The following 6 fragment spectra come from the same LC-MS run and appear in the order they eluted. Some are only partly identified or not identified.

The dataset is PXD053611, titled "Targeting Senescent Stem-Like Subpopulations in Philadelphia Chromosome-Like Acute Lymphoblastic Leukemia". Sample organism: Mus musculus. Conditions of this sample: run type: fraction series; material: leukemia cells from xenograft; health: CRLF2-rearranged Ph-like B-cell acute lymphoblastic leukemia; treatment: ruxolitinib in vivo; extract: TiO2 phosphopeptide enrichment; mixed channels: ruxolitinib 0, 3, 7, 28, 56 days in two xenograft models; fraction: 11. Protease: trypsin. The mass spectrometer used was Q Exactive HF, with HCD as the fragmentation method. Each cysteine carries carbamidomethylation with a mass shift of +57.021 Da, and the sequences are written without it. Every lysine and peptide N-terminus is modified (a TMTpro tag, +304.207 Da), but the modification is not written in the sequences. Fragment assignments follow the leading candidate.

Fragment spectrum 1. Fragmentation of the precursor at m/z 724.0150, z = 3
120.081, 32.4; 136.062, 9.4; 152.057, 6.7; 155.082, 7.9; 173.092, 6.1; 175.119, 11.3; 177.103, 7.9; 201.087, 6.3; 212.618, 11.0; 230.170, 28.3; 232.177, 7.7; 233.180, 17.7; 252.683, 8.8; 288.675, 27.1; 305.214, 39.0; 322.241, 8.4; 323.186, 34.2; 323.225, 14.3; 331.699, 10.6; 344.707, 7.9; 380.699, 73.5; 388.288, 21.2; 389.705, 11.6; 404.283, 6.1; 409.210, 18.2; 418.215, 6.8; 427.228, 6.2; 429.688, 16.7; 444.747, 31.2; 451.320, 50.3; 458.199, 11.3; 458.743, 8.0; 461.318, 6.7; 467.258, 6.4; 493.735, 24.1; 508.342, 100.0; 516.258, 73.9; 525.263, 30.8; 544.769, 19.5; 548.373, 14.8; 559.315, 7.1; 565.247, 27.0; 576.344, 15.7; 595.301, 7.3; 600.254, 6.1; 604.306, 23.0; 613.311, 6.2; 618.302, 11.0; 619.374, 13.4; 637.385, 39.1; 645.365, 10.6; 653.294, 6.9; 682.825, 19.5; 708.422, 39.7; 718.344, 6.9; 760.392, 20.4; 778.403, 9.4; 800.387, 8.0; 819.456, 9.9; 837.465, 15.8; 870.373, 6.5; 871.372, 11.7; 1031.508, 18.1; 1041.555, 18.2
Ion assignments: y1 +K 451.320, y2 +G 508.342, y3 +E 637.385, y4 +A 708.422, y5 +E 837.465, y7 +GF 1041.555, b1 +R 461.318, b2 +D 576.344, b2 2+ 288.675, b4 2+ +S[Phospho]D 429.688, b5 2+ +G 458.199, b7 2+ +VD 565.247, y3-H2O 619.374, y5-H2O 819.456, b2-NH3 559.315, b3-H3PO4 645.365, b3-H3PO4 2+ 323.186, b4-H3PO4 760.392, b4-H3PO4 2+ 380.699, b5-H3PO4 2+ 409.210, b6-H3PO4 2+ 458.743, b7-H3PO4 1031.508, b7-H3PO4 2+ 516.258, b8-H3PO4 2+ 544.769, b9-H3PO4 2+ 618.302, b10-H3PO4 2+ 682.825, precursor-NH3 3+ 718.344, internal EA-CO 173.092, internal EA 201.087, F immonium 120.081, whole tag 305.214
Top candidate: RDS[Phospho]DGVDGFEAEGK
Confidence in the match: 99%

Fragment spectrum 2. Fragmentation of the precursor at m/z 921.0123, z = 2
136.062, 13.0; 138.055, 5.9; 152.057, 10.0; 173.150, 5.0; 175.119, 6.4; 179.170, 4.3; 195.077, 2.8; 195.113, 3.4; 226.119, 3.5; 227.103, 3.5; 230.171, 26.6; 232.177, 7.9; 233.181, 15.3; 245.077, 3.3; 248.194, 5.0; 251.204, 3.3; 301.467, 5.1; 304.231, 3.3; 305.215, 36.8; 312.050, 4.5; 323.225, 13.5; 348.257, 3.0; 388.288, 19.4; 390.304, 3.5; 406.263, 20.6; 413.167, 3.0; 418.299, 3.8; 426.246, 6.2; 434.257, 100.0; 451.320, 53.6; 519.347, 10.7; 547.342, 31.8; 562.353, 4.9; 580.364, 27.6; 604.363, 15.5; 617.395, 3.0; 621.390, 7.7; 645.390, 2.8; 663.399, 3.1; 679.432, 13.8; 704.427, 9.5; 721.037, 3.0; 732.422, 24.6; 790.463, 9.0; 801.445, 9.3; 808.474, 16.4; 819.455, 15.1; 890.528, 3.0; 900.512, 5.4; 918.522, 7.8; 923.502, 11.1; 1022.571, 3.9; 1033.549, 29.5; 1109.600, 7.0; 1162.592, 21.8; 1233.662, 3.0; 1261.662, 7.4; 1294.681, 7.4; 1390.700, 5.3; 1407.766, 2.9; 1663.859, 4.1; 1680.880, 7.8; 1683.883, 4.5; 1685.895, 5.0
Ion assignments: y1 +K 451.320, y2 +E 580.364, y3 +V 679.432, y4 +E 808.474, y5 +D 923.502, y6 +V 1022.571, y7 +S 1109.600, y9 +GQ 1294.681, y10 +I 1407.766, b1 +E 434.257, b2 +I 547.342, b3 +G 604.363, b4 +Q 732.422, b5 +S 819.455, b6 +V 918.522, b7 +D 1033.549, b8 +E 1162.592, b9 +V 1261.662, b10 +E 1390.700, y2-H2O 562.353, y4-H2O 790.463, b5-H2O 801.445, b6-H2O 900.512, a1 406.263, a2 519.347, a4 704.427, a6 890.528, a9 1233.662, internal DE 245.077, whole tag 305.215
Top candidate: EIGQSVDEVEK
Confidence in the match: 99%

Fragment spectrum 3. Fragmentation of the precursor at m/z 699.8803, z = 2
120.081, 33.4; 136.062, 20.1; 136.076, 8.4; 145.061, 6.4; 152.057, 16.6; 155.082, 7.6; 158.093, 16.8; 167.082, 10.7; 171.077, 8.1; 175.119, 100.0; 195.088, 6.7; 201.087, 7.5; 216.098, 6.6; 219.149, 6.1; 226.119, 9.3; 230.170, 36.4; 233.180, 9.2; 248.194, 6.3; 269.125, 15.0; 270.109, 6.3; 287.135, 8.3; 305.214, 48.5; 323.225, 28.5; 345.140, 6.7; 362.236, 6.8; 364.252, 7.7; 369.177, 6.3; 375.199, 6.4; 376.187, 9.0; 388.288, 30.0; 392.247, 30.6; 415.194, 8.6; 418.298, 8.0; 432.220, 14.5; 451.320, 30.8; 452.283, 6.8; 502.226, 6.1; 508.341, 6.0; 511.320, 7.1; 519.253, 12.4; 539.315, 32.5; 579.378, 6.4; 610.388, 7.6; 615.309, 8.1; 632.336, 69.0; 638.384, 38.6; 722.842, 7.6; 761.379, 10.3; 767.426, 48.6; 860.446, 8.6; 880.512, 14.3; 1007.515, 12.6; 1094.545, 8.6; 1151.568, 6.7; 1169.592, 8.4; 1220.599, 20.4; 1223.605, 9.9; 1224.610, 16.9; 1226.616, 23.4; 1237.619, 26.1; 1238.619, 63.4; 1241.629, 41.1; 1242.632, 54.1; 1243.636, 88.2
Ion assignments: y1 +R 175.119, y3 +AE 375.199, y4 +G 432.220, y5 +S 519.253, y6 +L 632.336, y7 +E 761.379, y8 +V 860.446, y9 +F 1007.515, b1 +S 392.247, b2 +F 539.315, b3 +V 638.384, b4 +E 767.426, b5 +L 880.512, y1-NH3 158.093, y2-NH3 287.135, y4-NH3 415.194, y5-NH3 502.226, y6-NH3 615.309, a1 364.252, a2 511.320, a3 610.388, internal SGA 216.098, internal SGAE 345.140, internal FVE 376.187, F immonium 120.081, whole tag 305.214
Top candidate: SFVELSGAER
Confidence in the match: 99%

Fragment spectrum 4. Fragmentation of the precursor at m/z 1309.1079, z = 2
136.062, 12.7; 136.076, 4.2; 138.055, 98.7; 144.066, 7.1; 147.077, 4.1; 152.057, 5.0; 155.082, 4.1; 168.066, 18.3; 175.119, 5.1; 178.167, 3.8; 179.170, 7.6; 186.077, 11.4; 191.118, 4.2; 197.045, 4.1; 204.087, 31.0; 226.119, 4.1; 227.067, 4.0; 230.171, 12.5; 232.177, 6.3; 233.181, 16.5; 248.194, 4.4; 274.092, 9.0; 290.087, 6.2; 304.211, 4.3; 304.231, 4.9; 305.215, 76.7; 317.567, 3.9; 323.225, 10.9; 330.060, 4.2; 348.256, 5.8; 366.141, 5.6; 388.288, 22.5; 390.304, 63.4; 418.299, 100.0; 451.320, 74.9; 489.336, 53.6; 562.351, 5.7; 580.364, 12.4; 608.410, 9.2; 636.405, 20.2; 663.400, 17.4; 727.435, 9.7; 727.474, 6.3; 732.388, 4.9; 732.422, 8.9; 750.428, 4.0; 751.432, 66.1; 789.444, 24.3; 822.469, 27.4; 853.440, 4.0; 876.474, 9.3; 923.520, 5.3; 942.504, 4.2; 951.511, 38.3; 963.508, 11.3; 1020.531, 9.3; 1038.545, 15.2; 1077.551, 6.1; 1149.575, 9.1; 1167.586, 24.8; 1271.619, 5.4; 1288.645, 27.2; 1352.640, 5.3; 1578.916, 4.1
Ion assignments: y1 +K 451.320, y2 +E 580.364, b1 +I 418.299, b2 +A 489.336, b3 +F 636.405, b4 +D 751.432, b5 +A 822.469, b6 +E 951.511, b7 +S 1038.545, b8 +E 1167.586, y2-H2O 562.351, y3-CH4SO 663.400, y5-H3PO4 853.440, y10-H3PO4 1352.640, b7-H2O 1020.531, b8-H2O 1149.575, a1 390.304, a3 608.410, a6 923.520, whole tag 305.215
Top candidate: IAFDAESEPNNSSGS[Phospho]M[Oxidation]EK
Confidence in the match: 50%
Could also be: IAFDAESEPNNSS[Phospho]GSM[Oxidation]EK (confidence 30%); IAFDAESEPNNS[Phospho]SGSM[Oxidation]EK (confidence 20%)
The peaks do not settle the modification site.

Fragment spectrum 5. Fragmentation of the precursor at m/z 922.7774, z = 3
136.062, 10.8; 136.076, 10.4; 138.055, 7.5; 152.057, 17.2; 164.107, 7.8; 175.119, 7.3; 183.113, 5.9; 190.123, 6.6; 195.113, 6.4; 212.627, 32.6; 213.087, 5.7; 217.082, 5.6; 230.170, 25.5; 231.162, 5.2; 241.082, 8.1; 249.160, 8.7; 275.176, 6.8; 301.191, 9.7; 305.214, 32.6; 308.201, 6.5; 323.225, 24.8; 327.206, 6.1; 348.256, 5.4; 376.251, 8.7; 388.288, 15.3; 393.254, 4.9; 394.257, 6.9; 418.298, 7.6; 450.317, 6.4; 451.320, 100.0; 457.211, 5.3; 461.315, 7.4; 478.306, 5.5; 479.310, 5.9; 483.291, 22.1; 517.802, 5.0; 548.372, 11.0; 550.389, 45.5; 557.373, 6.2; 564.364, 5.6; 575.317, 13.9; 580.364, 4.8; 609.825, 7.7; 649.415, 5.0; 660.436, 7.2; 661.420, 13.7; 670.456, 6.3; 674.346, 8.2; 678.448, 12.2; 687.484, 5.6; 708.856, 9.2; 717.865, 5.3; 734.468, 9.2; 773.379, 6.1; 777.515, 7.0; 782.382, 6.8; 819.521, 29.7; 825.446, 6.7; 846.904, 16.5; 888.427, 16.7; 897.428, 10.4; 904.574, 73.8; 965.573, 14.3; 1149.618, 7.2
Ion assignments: y1 +K 451.320, y2 +V 550.389, y3 +Q 678.448, y4 +V 777.515, b1 +R 461.315, b1 2+ 231.162, b3 +II 687.484, b5 +YD 965.573, b5 2+ 483.291, y3-H2O 660.436, y3-NH3 661.420, b2-NH3 557.373, b3-NH3 670.456, b6-H3PO4 2+ 517.802, b7-H3PO4 1149.618, b7-H3PO4 2+ 575.317, Y immonium 136.076, whole tag 305.214
Top candidate: RIIYDS[Phospho]DS[Phospho]ESEETVQVK
Confidence in the match: 35%
Could also be: RIIYDS[Phospho]DSES[Phospho]EETVQVK (confidence 35%); RIIYDS[Phospho]DSESEET[Phospho]VQVK (confidence 25%)
The peaks do not settle the modification site.

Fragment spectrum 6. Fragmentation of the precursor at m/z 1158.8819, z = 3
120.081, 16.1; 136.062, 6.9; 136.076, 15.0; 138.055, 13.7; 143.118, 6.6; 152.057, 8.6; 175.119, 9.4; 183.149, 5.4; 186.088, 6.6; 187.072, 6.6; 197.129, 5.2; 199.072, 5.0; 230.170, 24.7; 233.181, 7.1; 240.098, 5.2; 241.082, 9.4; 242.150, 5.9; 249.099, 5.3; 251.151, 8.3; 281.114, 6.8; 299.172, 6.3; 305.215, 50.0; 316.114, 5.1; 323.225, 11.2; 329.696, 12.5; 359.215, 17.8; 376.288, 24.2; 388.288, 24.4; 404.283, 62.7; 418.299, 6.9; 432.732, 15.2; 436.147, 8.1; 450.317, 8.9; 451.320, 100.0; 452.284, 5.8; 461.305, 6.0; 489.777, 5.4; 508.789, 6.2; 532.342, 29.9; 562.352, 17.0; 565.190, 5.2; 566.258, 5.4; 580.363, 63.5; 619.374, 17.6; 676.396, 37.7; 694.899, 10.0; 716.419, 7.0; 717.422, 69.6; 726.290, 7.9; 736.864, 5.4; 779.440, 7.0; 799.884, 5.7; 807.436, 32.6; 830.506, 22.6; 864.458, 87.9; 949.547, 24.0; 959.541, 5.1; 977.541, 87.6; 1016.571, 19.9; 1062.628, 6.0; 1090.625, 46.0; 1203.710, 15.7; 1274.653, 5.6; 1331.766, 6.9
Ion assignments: y1 +K 451.320, y2 +E 580.363, y3 +H 717.422, y3 2+ 359.215, y4 +I 830.506, y5 +E 959.541, y6 +G 1016.571, y6 2+ 508.789, y8 +EE 1274.653, b1 +V 404.283, b2 +Q 532.342, b3 +S 619.374, b4 +G 676.396, b5 +M 807.436, b6 +G 864.458, b7 +L 977.541, b8 +I 1090.625, b9 +L 1203.710, b10 +Q 1331.766, y2-H2O 562.352, y10-H3PO4 2+ 736.864, a1 376.288, a5 779.440, a7 949.547, a8 1062.628, internal QG 186.088, internal EG 187.072, internal LQ 242.150, internal IH 251.151, internal LQG 299.172, internal EEG 316.114, Y immonium 136.076, whole tag 305.215
Top candidate: VQSGMGLILQGYES[Phospho]GS[Phospho]EEEGEIHEK
Confidence in the match: 45%
Could also be: VQSGMGLILQGY[Phospho]ESGS[Phospho]EEEGEIHEK (confidence 35%); VQSGMGLILQGY[Phospho]ES[Phospho]GSEEEGEIHEK (confidence 10%)
The peaks do not settle the modification site.